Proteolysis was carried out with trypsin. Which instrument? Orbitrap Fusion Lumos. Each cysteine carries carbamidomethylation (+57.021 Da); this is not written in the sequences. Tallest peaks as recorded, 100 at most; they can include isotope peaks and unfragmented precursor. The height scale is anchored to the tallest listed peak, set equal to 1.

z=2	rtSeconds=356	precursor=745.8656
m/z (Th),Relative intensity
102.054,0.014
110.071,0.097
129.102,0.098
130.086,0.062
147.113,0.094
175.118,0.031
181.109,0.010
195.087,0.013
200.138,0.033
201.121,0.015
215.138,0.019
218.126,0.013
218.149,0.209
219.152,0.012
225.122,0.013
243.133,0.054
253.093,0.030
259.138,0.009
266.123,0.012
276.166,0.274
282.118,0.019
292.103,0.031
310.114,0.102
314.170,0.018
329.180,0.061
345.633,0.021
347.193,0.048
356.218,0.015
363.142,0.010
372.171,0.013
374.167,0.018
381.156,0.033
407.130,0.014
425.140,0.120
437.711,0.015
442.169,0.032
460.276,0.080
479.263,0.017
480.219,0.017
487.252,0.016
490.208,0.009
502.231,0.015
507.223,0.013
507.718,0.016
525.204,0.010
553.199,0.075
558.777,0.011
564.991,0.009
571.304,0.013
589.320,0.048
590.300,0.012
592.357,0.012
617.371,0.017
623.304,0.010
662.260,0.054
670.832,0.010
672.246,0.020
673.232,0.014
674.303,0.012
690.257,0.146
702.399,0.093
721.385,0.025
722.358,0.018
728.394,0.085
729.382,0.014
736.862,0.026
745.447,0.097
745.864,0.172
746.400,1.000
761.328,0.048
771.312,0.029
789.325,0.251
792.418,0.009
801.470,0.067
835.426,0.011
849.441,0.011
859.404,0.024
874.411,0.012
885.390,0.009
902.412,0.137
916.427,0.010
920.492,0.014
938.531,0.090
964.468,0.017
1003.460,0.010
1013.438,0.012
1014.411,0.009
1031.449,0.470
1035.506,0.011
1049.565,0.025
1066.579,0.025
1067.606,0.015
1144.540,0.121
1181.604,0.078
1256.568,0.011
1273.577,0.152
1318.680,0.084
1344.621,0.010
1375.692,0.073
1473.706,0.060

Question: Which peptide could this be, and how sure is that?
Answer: DGHDQHVLELEAK
Assignment confidence: very strong, 99%

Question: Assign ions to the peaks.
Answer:
- y1, 147.113
- y2, 218.149
- y3, 347.193
- y4, 460.276
- y5, 589.320
- y6, 702.399
- y7, 801.470
- y8, 938.531
- y9, 1066.579
- y10, 1181.604
- y11, 1318.680
- y12, 1375.692
- b3, 310.114
- b4, 425.140
- b5, 553.199
- b6, 690.257
- b6^2, 345.633
- b7, 789.325
- b8, 902.412
- b9, 1031.449
- b10, 1144.540
- b11, 1273.577
- b12, 1344.621
- y1-18, 129.102
- y1-17, 130.086
- y2-18, 200.138
- y2-17, 201.121
- y3-18, 329.180
- y5-18, 571.304
- y9-17, 1049.565
- b3-18, 292.103
- b4-18, 407.130
- b6-18, 672.246
- b6-17, 673.232
- b7-18, 771.312
- b8-17, 885.390
- b9-18, 1013.438
- b9-18^2, 507.223
- b9-17^2, 507.718
- a3, 282.118
- a5, 525.204
- a6, 662.260
- a7, 761.328
- a8, 874.411
- a9, 1003.460
- precursor-18^2, 736.862
- precursor^2, 745.864
- int. GH, 195.087
- int. LE-28, 215.138
- int. LE-18, 225.122
- int. LE, 243.133
- int. HD, 253.093
- int. QH, 266.123
- int. LEA, 314.170
- int. LEL, 356.218
- int. HVLE, 479.263
- int. DQHV, 480.219
- E immonium, 102.054
- H immonium, 110.071
- y2 isotope, 219.152

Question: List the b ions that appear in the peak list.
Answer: b3, b4, b5, b6, b7, b8, b9, b10, b11 and b12.

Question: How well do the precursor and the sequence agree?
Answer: +0.4 ppm, based on a calculated m/z of 745.8653.